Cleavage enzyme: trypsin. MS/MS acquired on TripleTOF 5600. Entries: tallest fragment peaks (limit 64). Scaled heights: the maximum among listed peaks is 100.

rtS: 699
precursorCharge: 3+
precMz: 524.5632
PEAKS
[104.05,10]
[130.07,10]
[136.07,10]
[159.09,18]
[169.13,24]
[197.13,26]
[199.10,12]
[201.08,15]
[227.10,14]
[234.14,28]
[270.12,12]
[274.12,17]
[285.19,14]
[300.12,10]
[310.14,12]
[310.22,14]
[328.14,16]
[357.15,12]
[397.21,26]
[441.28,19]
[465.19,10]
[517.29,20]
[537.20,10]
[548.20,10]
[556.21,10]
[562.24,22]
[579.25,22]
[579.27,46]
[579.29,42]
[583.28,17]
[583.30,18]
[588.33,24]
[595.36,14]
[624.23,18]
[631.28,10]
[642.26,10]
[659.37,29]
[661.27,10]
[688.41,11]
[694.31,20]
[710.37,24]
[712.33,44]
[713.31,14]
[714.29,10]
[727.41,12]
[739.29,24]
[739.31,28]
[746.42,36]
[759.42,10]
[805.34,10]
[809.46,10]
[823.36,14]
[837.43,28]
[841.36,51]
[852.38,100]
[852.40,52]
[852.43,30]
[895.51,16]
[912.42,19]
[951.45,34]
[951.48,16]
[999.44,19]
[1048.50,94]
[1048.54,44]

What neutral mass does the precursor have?
Computed: 1570.668 Da. Method: (m/z − 1.00728) × 3.

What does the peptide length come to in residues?
It contains 13 residues.

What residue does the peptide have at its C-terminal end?
Lysine [K].

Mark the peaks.
104.05 = imm M, 136.07 = imm Y, 234.14 = y2, 397.21 = y3, 556.21 = b5-NH3, 583.30 = y4, 642.26 = b6-H2O, 694.31 = y5-H2O, 712.33 = y5, 714.29 = b7-NH3, 823.36 = y6-H2O, 841.36 = y6, 912.42 = y7, 999.44 = y8

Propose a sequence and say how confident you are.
{"MNPETSAEEWYSK": "99%"}